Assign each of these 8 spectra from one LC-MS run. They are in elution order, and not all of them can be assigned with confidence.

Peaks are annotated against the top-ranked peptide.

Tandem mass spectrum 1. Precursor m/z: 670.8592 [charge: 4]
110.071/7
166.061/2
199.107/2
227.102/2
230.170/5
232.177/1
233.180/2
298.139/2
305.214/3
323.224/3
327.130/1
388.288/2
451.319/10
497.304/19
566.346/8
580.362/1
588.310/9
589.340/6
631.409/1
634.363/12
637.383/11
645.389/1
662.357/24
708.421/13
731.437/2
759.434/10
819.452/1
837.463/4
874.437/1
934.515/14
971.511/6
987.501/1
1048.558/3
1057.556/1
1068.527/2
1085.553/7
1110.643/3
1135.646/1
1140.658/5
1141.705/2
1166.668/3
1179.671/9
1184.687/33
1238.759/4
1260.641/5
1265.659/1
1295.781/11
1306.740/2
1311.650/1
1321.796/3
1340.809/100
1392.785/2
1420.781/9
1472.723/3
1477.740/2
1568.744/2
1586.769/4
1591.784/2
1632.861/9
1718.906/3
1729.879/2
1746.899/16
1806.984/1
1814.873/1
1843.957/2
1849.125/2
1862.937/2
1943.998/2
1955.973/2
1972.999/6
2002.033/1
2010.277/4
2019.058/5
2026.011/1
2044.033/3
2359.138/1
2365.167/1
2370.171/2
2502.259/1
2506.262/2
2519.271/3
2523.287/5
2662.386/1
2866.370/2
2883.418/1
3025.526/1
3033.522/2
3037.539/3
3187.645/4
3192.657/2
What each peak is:
| m/z | ion |
|---|---|
| 110.071 | imm. H |
| 298.139 | int(PEA) |
| 305.214 | whole tag |
| 327.130 | int(NPD) |
| 451.319 | y1 |
| 566.346 | y2 |
| 634.363 | a2 |
| 637.383 | y3 |
| 645.389 | int(PDK(tmtpro)) |
| 662.357 | b2 |
| 708.421 | y4 |
| 759.434 | int(PDK(tmtpro)N) |
| 819.452 | y5-H2O |
| 837.463 | y5 |
| 874.437 | b4 |
| 934.515 | y6 |
| 971.511 | int(PDK(tmtpro)NPD) |
| 1048.558 | y7 |
| 1260.641 | y9 |
| 1306.740 | b5 |
| 1392.785 | a6 |
| 1420.781 | b6 |
| 1632.861 | b8 |
| 1718.906 | a9 |
| 1729.879 | b9-NH3 |
| 1746.899 | b9 |
| 1806.984 | y11 |
| 1843.957 | b10 |
| 1955.973 | b11-NH3 |
| 1972.999 | b11 |
| 2002.033 | y13-NH3 |
| 2019.058 | y13 |
| 2026.011 | b12-H2O |
| 2044.033 | b12 |
Hits: {"(tmtpro)-YH(cam)PDK(tmtpro)NPDNPEAADK(tmtpro)": "moderate, 75%"}

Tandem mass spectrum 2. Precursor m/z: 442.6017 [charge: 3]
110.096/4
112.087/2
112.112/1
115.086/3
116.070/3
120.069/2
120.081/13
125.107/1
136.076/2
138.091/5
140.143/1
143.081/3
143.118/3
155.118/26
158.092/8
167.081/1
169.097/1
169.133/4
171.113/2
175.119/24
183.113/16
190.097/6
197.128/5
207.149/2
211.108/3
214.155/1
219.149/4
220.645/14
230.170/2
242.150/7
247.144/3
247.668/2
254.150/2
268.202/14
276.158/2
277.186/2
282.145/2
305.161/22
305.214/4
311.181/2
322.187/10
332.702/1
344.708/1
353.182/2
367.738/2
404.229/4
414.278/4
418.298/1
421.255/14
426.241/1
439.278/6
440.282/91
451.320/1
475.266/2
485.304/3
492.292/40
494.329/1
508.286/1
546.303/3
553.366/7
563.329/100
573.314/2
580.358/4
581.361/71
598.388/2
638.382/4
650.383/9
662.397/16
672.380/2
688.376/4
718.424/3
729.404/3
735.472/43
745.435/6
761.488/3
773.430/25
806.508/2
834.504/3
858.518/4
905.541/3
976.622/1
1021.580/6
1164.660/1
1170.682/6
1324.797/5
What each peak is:
| m/z | ion |
|---|---|
| 112.087 | imm. R-NH3 |
| 115.086 | int(AA-CO) |
| 120.081 | imm. F |
| 136.076 | imm. Y |
| 143.081 | int(AA) |
| 143.118 | int(VA-CO) |
| 155.118 | int(T(-h2o)V-CO) |
| 158.092 | y1-NH3 |
| 169.133 | int(LT(-h2o)-CO) |
| 171.113 | int(VA) |
| 175.119 | y1 |
| 183.113 | int(T(-h2o)V) |
| 197.128 | int(LT(-h2o)) |
| 219.149 | int(VF-CO) |
| 242.150 | int(VAA) |
| 247.144 | int(VF) |
| 254.150 | int(T(-h2o)VA) |
| 305.161 | y2-NH3 |
| 305.214 | whole tag |
| 322.187 | y2 |
| 404.229 | y3-NH3 |
| 421.255 | y3 |
| 440.282 | a1 |
| 475.266 | y4-NH3 |
| 492.292 | y4 |
| 546.303 | y5-NH3 |
| 553.366 | a2 |
| 563.329 | y5 |
| 581.361 | b2 |
| 662.397 | y6 |
| 745.435 | y7 |
| 806.508 | a5 |
| 834.504 | b5 |
| 858.518 | y8 |
| 905.541 | b6 |
Hits: {"(tmtpro)-YLT(-h2o)VAAVFR": "high, 90%"}

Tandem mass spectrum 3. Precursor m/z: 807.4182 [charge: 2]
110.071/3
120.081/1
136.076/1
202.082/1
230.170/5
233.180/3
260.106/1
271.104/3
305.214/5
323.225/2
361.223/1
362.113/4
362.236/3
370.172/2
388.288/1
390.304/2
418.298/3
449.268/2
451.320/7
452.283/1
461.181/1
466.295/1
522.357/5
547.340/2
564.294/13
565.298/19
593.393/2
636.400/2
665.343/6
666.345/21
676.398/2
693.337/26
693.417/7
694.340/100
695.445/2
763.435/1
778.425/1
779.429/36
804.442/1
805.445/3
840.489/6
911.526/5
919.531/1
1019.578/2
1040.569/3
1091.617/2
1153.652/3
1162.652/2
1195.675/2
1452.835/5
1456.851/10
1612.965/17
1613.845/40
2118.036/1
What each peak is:
| m/z | ion |
|---|---|
| 120.081 | imm. F |
| 202.082 | b2 |
| 305.214 | whole tag |
| 362.113 | b3 |
| 451.320 | y1 |
| 461.181 | b4 |
| 522.357 | y2 |
| 636.400 | y3 |
| 676.398 | y4-NH3 |
| 693.417 | y4 |
| 840.489 | y5 |
| 911.526 | y6 |
| 1040.569 | y7 |
| 1153.652 | y8 |
Hits: {"SNC(cam)VLEAFGNAK(tmtpro)": "high, 90%"}

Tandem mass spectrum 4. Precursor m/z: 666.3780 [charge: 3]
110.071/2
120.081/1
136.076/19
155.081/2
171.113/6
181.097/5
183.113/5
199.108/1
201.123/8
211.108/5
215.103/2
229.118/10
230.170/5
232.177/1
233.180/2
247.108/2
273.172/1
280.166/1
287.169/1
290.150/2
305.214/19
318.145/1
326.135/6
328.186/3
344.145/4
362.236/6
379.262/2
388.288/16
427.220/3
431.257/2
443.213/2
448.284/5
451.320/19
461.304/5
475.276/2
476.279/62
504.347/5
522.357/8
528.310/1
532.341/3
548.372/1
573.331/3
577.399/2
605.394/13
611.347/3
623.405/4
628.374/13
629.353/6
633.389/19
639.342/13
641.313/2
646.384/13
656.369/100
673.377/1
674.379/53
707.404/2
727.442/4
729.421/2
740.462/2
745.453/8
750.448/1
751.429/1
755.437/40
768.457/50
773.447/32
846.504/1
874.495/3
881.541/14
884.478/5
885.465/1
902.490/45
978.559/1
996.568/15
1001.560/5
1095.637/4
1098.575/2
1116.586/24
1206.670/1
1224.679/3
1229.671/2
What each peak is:
| m/z | ion |
|---|---|
| 136.076 | imm. Y |
| 155.081 | int(T(-h2o)A) |
| 171.113 | int(PT-CO) |
| 181.097 | int(PT-H2O) |
| 183.113 | int(TV-H2O) |
| 199.108 | int(PT) |
| 201.123 | int(TV) |
| 211.108 | int(VE-H2O) |
| 215.103 | int(VD) |
| 229.118 | int(VE) |
| 247.108 | int(YT(-h2o)) |
| 305.214 | whole tag |
| 318.145 | int(YT(-h2o)A) |
| 326.135 | int(EVD-H2O) |
| 328.186 | int(VEV) |
| 344.145 | int(EVD) |
| 362.236 | b1 |
| 427.220 | int(PTVE) |
| 443.213 | int(VEVD) |
| 448.284 | a2 |
| 451.320 | y1 |
| 476.279 | b2 |
| 504.347 | y2-H2O |
| 522.357 | y2 |
| 573.331 | b3 |
| 605.394 | y3 |
| 641.313 | int(PTVEVD) |
| 646.384 | a4 |
| 656.369 | b4-H2O |
| 674.379 | b4 |
| 745.453 | a5 |
| 750.448 | y4-H2O |
| 751.429 | y4-NH3 |
| 755.437 | b5-H2O |
| 768.457 | y4 |
| 773.447 | b5 |
| 874.495 | a6 |
| 881.541 | y5 |
| 884.478 | b6-H2O |
| 885.465 | b6-NH3 |
| 902.490 | b6 |
| 978.559 | y6-H2O |
| 996.568 | y6 |
| 1001.560 | b7 |
| 1095.637 | y7 |
| 1098.575 | b8-H2O |
| 1116.586 | b8 |
| 1206.670 | y8-H2O |
| 1224.679 | y8 |
| 1229.671 | b9 |
Hits: {"(tmtpro)-GNPTVEVDLYT(-h2o)AK(tmtpro)": "high, 85%"}

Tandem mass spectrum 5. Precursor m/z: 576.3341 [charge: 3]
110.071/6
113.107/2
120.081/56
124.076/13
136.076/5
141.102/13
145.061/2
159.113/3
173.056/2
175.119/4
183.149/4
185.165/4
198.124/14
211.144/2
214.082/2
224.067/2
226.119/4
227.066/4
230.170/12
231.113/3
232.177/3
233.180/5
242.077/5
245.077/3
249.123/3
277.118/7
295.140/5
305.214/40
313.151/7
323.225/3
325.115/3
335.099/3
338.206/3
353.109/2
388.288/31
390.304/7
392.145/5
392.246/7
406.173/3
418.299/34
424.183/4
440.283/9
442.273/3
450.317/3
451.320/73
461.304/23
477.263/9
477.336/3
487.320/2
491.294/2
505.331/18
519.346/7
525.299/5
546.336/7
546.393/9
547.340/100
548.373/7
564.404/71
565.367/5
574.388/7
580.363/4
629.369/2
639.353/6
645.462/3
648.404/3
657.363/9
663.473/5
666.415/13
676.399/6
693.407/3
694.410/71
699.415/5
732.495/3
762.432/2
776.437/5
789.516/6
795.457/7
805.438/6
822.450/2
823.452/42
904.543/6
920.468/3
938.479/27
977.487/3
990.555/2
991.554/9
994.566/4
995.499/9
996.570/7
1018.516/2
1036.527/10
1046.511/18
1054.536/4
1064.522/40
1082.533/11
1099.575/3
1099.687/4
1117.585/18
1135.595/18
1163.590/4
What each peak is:
| m/z | ion |
|---|---|
| 120.081 | imm. F |
| 145.061 | int(DG-CO) |
| 173.056 | int(DG) |
| 224.067 | int(DGS(-h2o)-H2O) |
| 226.119 | int(GS(-h2o)V) |
| 227.066 | int(ED-H2O) |
| 242.077 | int(DGS(-h2o)) |
| 245.077 | int(ED) |
| 249.123 | int(EF-CO) |
| 277.118 | int(EF) |
| 305.214 | whole tag |
| 390.304 | a1 |
| 392.145 | int(FED) |
| 418.299 | b1 |
| 451.320 | y1 |
| 519.346 | a2 |
| 546.393 | y2-H2O |
| 547.340 | b2 |
| 564.404 | y2 |
| 645.462 | y3-H2O |
| 663.473 | y3 |
| 666.415 | a3 |
| 676.399 | b3-H2O |
| 694.410 | b3 |
| 732.495 | y4 |
| 789.516 | y5 |
| 795.457 | a4 |
| 805.438 | b4-H2O |
| 823.452 | b4 |
| 904.543 | y6 |
| 920.468 | b5-H2O |
| 938.479 | b5 |
| 977.487 | b6-H2O |
| 995.499 | b6 |
| 1036.527 | a7 |
| 1046.511 | b7-H2O |
| 1064.522 | b7 |
| 1135.595 | a8 |
| 1163.590 | b8 |
Hits: {"(tmtpro)-LEFEDGS(-h2o)VLK(tmtpro)": "high, 90%"}

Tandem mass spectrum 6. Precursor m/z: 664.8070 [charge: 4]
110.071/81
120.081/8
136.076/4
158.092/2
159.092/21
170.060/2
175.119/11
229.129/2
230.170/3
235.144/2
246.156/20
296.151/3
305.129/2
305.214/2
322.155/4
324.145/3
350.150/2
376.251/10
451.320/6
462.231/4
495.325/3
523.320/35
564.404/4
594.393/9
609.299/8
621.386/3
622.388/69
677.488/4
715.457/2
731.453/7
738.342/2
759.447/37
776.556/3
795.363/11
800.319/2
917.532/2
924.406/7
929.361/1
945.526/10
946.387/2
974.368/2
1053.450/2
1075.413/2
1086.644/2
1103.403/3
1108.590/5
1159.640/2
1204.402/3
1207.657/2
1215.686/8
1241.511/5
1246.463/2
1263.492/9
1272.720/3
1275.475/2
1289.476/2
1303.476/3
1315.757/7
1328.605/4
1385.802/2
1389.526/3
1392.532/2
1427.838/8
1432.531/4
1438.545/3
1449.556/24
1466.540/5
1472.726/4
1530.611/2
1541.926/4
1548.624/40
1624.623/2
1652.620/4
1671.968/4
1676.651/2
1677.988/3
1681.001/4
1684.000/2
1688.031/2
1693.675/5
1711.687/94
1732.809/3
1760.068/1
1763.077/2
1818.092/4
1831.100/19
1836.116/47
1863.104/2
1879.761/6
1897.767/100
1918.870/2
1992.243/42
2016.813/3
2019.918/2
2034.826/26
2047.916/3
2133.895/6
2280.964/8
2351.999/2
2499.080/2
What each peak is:
| m/z | ion |
|---|---|
| 110.071 | imm. H |
| 120.081 | imm. F |
| 136.076 | imm. Y |
| 158.092 | y1-NH3 |
| 159.092 | imm. W |
| 175.119 | y1 |
| 229.129 | y2-NH3 |
| 246.156 | y2 |
| 296.151 | y5-H2O++ |
| 305.214 | whole tag |
| 322.155 | int(WY-CO) |
| 324.145 | int(HW) |
| 350.150 | int(WY) |
| 376.251 | b1 |
| 462.231 | y4 |
| 495.325 | a2 |
| 523.320 | b2 |
| 594.393 | a3 |
| 609.299 | y5 |
| 622.388 | b3 |
| 731.453 | a4 |
| 738.342 | y6 |
| 759.447 | b4 |
| 795.363 | y7 |
| 917.532 | a5 |
| 924.406 | y8 |
| 945.526 | b5 |
| 1053.450 | y9 |
| 1108.590 | b6 |
| 1207.657 | b7 |
| 1241.511 | y11 |
| 1328.605 | p++ |
| 1392.532 | y12 |
| 1432.531 | y13-NH3 |
| 1449.556 | y13 |
| 1472.726 | b10 |
| 1530.611 | y14-H2O |
| 1548.624 | y14 |
| 1693.675 | y15-H2O |
| 1711.687 | y15 |
| 1732.809 | b12 |
| 1879.761 | y16-H2O |
| 1897.767 | y16 |
| 1918.870 | b14 |
| 2016.813 | y17-H2O |
| 2019.918 | a15 |
| 2034.826 | y17 |
| 2047.916 | b15 |
| 2133.895 | y18 |
| 2280.964 | y19 |
Hits: {"(tmtpro)-AFVHWYVGEGMEEGEFSEAR plus a sodium ion in place of a proton (+21.982 Da), site not determined": "high, 90%"}

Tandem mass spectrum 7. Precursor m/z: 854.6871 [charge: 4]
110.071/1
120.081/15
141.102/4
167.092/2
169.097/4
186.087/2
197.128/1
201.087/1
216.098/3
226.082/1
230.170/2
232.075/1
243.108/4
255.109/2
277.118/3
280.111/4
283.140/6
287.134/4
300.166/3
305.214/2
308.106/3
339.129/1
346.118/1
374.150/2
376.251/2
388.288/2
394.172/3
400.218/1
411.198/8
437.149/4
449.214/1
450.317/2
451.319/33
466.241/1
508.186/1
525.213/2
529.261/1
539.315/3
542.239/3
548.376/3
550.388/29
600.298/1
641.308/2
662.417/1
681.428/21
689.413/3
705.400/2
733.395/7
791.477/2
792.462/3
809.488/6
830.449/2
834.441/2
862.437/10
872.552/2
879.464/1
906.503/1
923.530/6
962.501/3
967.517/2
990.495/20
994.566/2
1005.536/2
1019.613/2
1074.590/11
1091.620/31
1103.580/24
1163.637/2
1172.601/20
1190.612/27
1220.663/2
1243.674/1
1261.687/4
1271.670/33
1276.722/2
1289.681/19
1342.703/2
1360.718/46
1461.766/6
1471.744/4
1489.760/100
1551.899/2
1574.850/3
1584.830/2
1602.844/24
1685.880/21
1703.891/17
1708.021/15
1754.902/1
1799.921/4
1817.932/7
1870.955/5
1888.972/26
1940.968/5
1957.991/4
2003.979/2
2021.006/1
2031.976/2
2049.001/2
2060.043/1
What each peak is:
| m/z | ion |
|---|---|
| 110.071 | imm. H |
| 120.081 | imm. F |
| 141.102 | int(PA-CO) |
| 169.097 | int(PA) |
| 186.087 | int(NA) |
| 201.087 | int(AE) |
| 216.098 | int(TN) |
| 232.075 | int(AC(cam)) |
| 243.108 | int(NQ) |
| 277.118 | int(FE) |
| 280.111 | int(C(cam)F-CO) |
| 283.140 | int(PAN) |
| 287.134 | int(TNA) |
| 305.214 | whole tag |
| 308.106 | int(C(cam)F) |
| 346.118 | int(NAC(cam)) |
| 374.150 | int(NQM) |
| 376.251 | b1 |
| 400.218 | int(ITNA) |
| 411.198 | int(PANQ) |
| 437.149 | int(C(cam)FE) |
| 451.319 | y1 |
| 508.186 | int(AC(cam)FE) |
| 539.315 | b2 |
| 542.239 | int(PANQM) |
| 550.388 | y2 |
| 641.308 | int(PANQMV) |
| 681.428 | y3 |
| 705.400 | a3 |
| 733.395 | b3 |
| 791.477 | y4-H2O |
| 792.462 | y4-NH3 |
| 809.488 | y4 |
| 834.441 | a4 |
| 862.437 | b4 |
| 906.503 | y5-NH3 |
| 923.530 | y5 |
| 962.501 | a5 |
| 990.495 | b5 |
| 994.566 | y6 |
| 1074.590 | y7-NH3 |
| 1091.620 | y7 |
| 1103.580 | b6 |
| 1172.601 | b7-H2O |
| 1190.612 | b7 |
| 1220.663 | y8 |
| 1261.687 | a8 |
| 1271.670 | b8-H2O |
| 1289.681 | b8 |
| 1342.703 | b9-H2O |
| 1360.718 | b9 |
| 1461.766 | a10 |
| 1471.744 | b10-H2O |
| 1489.760 | b10 |
| 1574.850 | a11 |
| 1584.830 | b11-H2O |
| 1602.844 | b11 |
| 1685.880 | b12-H2O |
| 1703.891 | b12 |
| 1799.921 | b13-H2O |
| 1817.932 | b13 |
| 1870.955 | b14-H2O |
| 1888.972 | b14 |
| 2021.006 | a15 |
| 2031.976 | b15-NH3 |
| 2049.001 | b15 |
Hits: {"(tmtpro)-AYH(cam)EQLSVAEITNAC(cam)FEPANQMVK(tmtpro)": "high, 90%"}

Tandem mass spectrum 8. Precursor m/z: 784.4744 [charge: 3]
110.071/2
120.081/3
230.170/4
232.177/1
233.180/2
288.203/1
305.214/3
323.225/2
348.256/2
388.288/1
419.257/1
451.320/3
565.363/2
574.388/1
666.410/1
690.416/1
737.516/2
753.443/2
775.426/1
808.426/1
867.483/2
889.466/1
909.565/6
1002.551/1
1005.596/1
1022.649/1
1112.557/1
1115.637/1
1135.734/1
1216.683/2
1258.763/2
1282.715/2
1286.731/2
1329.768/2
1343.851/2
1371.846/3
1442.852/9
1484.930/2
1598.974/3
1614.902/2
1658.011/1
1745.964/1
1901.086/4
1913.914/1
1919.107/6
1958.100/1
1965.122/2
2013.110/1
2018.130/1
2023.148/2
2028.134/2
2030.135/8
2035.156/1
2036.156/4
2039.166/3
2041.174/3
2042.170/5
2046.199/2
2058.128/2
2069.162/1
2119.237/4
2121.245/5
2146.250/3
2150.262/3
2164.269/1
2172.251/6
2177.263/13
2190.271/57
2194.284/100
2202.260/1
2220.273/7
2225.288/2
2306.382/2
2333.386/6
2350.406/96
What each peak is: nothing assigned
Hits: unassigned

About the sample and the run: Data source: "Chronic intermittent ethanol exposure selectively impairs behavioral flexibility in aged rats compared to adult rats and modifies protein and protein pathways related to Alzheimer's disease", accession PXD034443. The sample was sourced from Rattus norvegicus. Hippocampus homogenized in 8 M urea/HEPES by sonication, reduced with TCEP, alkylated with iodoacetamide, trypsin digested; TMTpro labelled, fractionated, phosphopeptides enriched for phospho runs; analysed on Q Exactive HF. Enzymatic digestion was performed using trypsin. Acquisition was done on Q Exactive HF.